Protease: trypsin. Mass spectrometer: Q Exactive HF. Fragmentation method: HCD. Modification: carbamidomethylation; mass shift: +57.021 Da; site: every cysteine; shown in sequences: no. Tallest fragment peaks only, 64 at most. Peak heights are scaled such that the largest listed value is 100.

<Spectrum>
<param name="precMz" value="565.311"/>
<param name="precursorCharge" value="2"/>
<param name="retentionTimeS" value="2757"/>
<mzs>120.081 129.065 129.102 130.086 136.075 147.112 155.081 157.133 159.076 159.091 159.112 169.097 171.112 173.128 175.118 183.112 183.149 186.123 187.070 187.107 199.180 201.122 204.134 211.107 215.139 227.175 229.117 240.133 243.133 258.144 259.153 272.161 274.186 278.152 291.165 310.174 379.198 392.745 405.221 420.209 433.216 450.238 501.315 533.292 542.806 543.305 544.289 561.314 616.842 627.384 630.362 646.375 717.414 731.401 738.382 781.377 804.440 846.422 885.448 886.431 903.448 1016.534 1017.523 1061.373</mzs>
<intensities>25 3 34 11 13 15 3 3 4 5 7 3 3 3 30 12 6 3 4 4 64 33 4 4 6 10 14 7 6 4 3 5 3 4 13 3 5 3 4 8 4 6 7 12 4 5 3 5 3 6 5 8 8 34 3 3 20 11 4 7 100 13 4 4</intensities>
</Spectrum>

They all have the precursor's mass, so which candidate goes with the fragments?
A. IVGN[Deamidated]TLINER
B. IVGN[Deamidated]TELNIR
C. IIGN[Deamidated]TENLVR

Answer: C
The b and y ion matches total 2 for A, 2 for B and 9 for C.

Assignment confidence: confident, 99%
Ion assignments: 171.112 [internal-IG] | 175.118 [y1] | 199.180 [a2] | 227.175 [b2] | 274.186 [y2] | 501.315 [y4] | 630.362 [y5] | 731.401 [y6] | 846.422 [y7] | 885.448 [y8-H2O] | 886.431 [y8-NH3] | 903.448 [y8] | 1016.534 [y9]